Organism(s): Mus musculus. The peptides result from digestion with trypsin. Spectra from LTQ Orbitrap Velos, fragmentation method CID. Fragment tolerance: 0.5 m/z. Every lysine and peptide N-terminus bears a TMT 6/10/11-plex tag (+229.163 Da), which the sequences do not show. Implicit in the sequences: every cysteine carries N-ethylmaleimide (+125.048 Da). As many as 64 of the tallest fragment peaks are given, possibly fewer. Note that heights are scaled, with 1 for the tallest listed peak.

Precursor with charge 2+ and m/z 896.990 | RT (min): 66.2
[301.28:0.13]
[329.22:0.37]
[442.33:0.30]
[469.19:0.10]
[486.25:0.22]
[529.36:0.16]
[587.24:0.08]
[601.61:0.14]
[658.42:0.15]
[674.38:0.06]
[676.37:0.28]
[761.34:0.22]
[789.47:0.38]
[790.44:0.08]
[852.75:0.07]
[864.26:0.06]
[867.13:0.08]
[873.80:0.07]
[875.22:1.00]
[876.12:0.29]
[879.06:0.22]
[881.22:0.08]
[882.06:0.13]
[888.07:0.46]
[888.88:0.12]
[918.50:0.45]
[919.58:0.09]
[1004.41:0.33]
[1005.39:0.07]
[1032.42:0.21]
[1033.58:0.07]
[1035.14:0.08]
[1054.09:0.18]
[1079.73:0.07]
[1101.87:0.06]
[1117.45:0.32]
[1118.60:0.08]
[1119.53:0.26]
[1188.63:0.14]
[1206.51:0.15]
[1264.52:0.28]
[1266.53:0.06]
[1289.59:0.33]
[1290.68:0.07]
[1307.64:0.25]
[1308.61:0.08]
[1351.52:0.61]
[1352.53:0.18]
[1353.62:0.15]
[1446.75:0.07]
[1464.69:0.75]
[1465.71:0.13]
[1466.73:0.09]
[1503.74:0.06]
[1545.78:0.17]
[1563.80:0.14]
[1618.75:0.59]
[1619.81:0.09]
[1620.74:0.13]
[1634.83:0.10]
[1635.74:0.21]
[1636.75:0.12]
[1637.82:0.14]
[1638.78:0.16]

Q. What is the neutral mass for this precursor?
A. From (m/z − 1.00728) × 2 we get 1791.965 Da.

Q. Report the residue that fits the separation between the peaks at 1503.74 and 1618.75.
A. The observed gap, 115.01, agrees with the residue mass of aspartate (D), 115.03.

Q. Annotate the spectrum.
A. 486.25 [y4]; 587.24 [y5]; 674.38 [y6]; 761.34 [y7]; 875.22 [y8]; 1004.41 [y9]; 1117.45 [y10]; 1264.52 [y11]; 1351.52 [y12]; 1464.69 [y13]; 329.22 [b1]; 442.33 [b2]; 529.36 [b3]; 676.37 [b4]; 789.47 [b5]; 918.50 [b6]; 1032.42 [b7]; 1119.53 [b8]; 1206.51 [b9]; 1307.64 [b10]; 1503.74 [b12]; 1618.75 [b13]; 469.19 [y4-17]; 1446.75 [y13-18]; 658.42 [b4-18]; 1188.63 [b9-18]; 1289.59 [b10-18]; 301.28 [a1]; 888.07 [precursor-18^2]; 790.44 [b5 13C]; 876.12 [y8 13C]; 919.58 [b6 13C]; 1005.39 [y9 13C]; 1033.58 [b7 13C]; 1118.60 [y10 13C]; 1308.61 [b10 13C]; 1352.53 [y12 13C]; 1465.71 [y13 13C]; 1619.81 [b13 13C]

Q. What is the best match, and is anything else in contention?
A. VISFIENSSTPVDR (99%)

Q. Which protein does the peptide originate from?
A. TBC1 domain family member 23 (Tbc1d23, Q8K0F1), residues 505 to 518.

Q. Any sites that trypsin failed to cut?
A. No missed cleavages.

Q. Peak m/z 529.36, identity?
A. Ion b3 is the peak at m/z 529.36: the first 3 residues (VIS), charge 1+.

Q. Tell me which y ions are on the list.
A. y4, y5, y6, y7, y8, y9, y10, y11, y12 and y13.